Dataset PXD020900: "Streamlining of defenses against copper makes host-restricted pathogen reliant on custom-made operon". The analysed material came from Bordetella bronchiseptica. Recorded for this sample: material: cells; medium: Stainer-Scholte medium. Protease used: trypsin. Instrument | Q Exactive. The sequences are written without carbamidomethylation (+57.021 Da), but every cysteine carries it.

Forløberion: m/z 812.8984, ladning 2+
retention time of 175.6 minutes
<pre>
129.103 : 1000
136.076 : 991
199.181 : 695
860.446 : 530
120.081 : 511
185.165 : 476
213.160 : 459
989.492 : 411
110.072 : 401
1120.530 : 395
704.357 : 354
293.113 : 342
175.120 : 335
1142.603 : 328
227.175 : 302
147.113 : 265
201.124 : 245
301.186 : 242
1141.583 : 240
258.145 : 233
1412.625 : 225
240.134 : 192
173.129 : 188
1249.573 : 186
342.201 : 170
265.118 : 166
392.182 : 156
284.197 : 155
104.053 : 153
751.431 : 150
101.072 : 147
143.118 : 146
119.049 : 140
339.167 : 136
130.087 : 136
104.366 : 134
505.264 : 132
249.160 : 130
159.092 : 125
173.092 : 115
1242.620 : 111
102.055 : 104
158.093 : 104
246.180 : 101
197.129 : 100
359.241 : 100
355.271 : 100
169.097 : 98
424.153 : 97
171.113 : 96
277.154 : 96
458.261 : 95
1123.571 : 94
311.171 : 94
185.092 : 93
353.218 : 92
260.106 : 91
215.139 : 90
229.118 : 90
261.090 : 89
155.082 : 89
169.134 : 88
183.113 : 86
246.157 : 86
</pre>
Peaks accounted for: y1+ = 175.120 | y2+ = 246.157 | y3+ = 359.241 | y6+ = 704.357 | y8+ = 860.446 | y9+ = 989.492 | y10+ = 1120.530 | y11+ = 1249.573 | y12+ = 1412.625 | b2+ = 213.160 | b4+ = 505.264 | y1-NH3+ = 158.093 | a2+ = 185.165 | internal YEM = 424.153 | imm(E) = 102.055 | imm(M) = 104.053 | imm(Y) = 136.076
Likeliest peptide: VLYEMEGVSEELAR (confidence 99%)
Modified residues: none
Formula: C70H113N17O25S
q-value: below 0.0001
Species: Bordetella bronchiseptica
Order taken from the database: V1-L2, G7-V8, S9-E11